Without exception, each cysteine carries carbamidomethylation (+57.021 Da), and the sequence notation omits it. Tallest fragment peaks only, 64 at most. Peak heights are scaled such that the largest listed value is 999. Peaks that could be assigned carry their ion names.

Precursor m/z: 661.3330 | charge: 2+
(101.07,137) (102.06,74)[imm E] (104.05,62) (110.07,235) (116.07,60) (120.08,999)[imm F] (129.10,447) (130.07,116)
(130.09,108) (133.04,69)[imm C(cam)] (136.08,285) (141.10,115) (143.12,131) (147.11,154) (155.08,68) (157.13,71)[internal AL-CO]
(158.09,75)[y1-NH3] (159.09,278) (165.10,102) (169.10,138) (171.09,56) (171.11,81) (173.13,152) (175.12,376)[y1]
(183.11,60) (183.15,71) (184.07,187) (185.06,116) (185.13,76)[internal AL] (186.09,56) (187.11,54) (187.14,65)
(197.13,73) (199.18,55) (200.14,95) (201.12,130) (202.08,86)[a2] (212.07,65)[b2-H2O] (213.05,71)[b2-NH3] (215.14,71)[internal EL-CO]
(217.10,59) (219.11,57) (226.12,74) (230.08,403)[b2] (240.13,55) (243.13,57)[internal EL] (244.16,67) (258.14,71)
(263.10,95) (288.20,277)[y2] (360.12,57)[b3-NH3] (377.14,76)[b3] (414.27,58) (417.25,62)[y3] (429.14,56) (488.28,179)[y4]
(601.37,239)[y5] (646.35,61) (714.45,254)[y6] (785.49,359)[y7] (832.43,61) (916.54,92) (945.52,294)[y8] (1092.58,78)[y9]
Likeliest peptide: DNFCALLAELR
How sure: confident
Modified residues: only the fixed ones | Elemental formula: C57H92N16O18S | Precursor error: +1.4 ppm | Cleavages seen: 9 of 10 | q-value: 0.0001 | Source protein: Formin binding protein (NCU03062, Q7SD01) | Residues: 417-427 | Protein's organism: Neurospora crassa | Order not fixed by the main ion series: D1-N2

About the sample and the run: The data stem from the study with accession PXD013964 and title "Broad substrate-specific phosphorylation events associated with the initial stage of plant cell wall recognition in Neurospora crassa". Sample from Neurospora crassa. Sample conditions: strain: FGSC 2489; genotype: wild type; medium: Vogel's salts, pre-grown on 2% sucrose; treatment: glucomannodextrins; dose: 2 mM; time: 2 minute. Protease for the digest: trypsin. Tandem mass spectra were obtained on Q Exactive.